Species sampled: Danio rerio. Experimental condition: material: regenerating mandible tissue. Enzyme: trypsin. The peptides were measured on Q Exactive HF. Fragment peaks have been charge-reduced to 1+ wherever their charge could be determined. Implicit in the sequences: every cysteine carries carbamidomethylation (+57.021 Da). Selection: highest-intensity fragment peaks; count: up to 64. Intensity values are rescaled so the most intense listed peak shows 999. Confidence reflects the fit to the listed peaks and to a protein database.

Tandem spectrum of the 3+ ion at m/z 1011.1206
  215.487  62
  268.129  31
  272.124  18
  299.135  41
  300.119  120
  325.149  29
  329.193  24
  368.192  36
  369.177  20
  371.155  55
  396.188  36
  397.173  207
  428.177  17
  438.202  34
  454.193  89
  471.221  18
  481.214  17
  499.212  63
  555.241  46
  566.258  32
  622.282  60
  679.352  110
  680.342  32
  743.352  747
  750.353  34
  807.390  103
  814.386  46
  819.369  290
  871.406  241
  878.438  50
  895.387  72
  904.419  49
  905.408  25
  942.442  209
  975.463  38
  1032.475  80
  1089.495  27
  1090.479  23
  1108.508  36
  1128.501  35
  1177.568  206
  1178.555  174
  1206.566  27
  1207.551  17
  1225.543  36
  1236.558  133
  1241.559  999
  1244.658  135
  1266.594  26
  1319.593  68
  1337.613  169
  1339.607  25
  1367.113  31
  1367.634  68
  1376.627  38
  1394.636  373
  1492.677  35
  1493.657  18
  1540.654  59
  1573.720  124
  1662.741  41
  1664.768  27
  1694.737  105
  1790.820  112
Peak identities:
mz,ion
329.193,y(3) +GPR
743.352,y(7)
814.386,y(8) +A
871.406,y(9) +G
942.442,y(10) +A
1128.501,y(12) +GE
1241.559,y(13) +P(ox)
1540.654,y(16) +P(ox)GE
819.369,y(17) 2+ +P
1694.737,y(18) +G
1367.113,y(29) 2+
299.135,b(4)
396.188,b(5) +P
566.258,b(7) +P(ox)G
750.353,b(9) +PS
904.419,b(11) +GP
1032.475,b(12) +Q
1089.495,b(13) +G
1236.558,b(14) +F
1337.613,b(15) +T
1394.636,b(16) +G
1790.820,b(20)
1319.593,b(15)-H2O
1376.627,b(16)-H2O
368.192,a(5)
268.129,int P(ox)GP
300.119,int P(ox)GE
325.149,int GPP(ox)G
369.177,int TGPP(ox)
371.155,int P(ox)GEA
397.173,int PP(ox)GE
428.177,int P(ox)GEAG
499.212,int P(ox)GEAGA
Possible sequences:
1. GAP(ox)GPP(ox)GPSGPQGFTGPP(ox)GEP(ox)GEAGAP(ox)GP(ox)MGPR - medium, 75%